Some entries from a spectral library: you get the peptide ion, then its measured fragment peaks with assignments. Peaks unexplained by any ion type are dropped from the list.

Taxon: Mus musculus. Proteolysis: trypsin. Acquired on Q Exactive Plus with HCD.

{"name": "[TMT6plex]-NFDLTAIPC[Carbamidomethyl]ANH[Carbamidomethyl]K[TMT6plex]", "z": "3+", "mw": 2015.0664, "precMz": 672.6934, "peakList": {"110.071": [13, "imm(H)"],"120.081": [23, "imm(F)"],"133.043": [12, "imm(C(cam))"],"145.096": [11, "int(TA-CO)"],"173.092": [12, "int(TA)"],"230.095": [88, "int(PC[Carbamidomethyl]-CO)"],"230.169": [413, "intact tag"],"258.089": [128, "int(PC[Carbamidomethyl])"],"285.681": [13, "y2++"],"316.217": [44, "a1"],"329.127": [22, "int(PC[Carbamidomethyl]A)"],"342.702": [118, "y3++"],"344.212": [156, "b1"],"369.707": [53, "y4-NH3++"],"376.274": [100, "y1"],"378.220": [214, "y4++"],"449.724": [53, "y5-NH3++"],"458.235": [189, "y5++"],"463.285": [74, "a2"],"491.279": [151, "b2"],"498.250": [86, "y6-NH3++"],"506.762": [1000, "y6++"],"563.304": [22, "y7++"],"570.354": [109, "y2"],"606.306": [799, "b3"],"637.248": [61, "int(PC[Carbamidomethyl]ANH[Carbamidomethyl])"],"667.018": [16, "parent-NH3+++"],"684.397": [138, "y3"],"719.389": [361, "b4"],"755.435": [165, "y4"],"792.437": [51, "a5"],"802.426": [288, "b5-H2O"],"820.437": [446, "b5"],"863.477": [91, "a6"],"873.463": [188, "b6-H2O"],"891.473": [516, "b6"],"915.462": [118, "y5"],"976.565": [16, "a7"],"995.490": [47, "y6-NH3"],"1004.562": [97, "b7"],"1012.515": [691, "y6"]}}
Chance of being right: 90%

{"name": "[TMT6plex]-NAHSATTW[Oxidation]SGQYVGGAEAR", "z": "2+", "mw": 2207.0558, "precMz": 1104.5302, "peakList": {"110.071": [192, "imm(H)"],"112.087": [71, "imm(R-NH3)"],"136.075": [52, "imm(Y)"],"157.108": [40, "y1-H2O"],"158.092": [128, "y1-NH3"],"175.118": [513, "y1"],"181.108": [39, "int(AH-CO)"],"186.087": [72, "int(GQ)"],"201.086": [37, "int(AE)"],"209.102": [81, "int(AH)"],"225.098": [101, "int(HS)"],"229.129": [90, "y2-NH3"],"230.169": [664, "intact tag"],"246.155": [669, "y2"],"273.119": [48, "int(SGQ)"],"315.129": [55, "int(GGAE)"],"316.217": [230, "a1"],"344.212": [1000, "b1"],"375.198": [54, "y3"],"387.254": [488, "a2"],"415.249": [939, "b2"],"446.235": [48, "y4"],"503.255": [71, "y5"],"524.312": [364, "a3"],"543.250": [61, "y6-NH3"],"552.307": [524, "b3"],"560.277": [256, "y6"],"611.342": [113, "a4"],"621.329": [53, "b4-H2O"],"639.339": [285, "b4"],"659.346": [107, "y7"],"682.380": [85, "a5"],"692.367": [70, "b5-H2O"],"693.828": [59, "b11++"],"710.375": [170, "b5"],"783.428": [39, "a6"],"793.411": [92, "b6-H2O"],"811.425": [116, "b6"],"822.408": [93, "y8"],"894.459": [80, "b7-H2O"],"912.470": [69, "b7"],"933.438": [37, "y9-NH3"],"1007.483": [61, "y10"],"1094.516": [121, "y11"],"1096.025": [298, "parent-NH3++"],"1114.545": [45, "b8"],"1278.582": [121, "y12-H2O"],"1296.594": [79, "y12"],"1397.642": [53, "y13"],"1498.687": [60, "y14"],"1549.710": [38, "b12"],"1569.725": [78, "y15"],"1639.731": [45, "y16-NH3"],"1656.759": [113, "y16"]}}
Chance of being right: 90%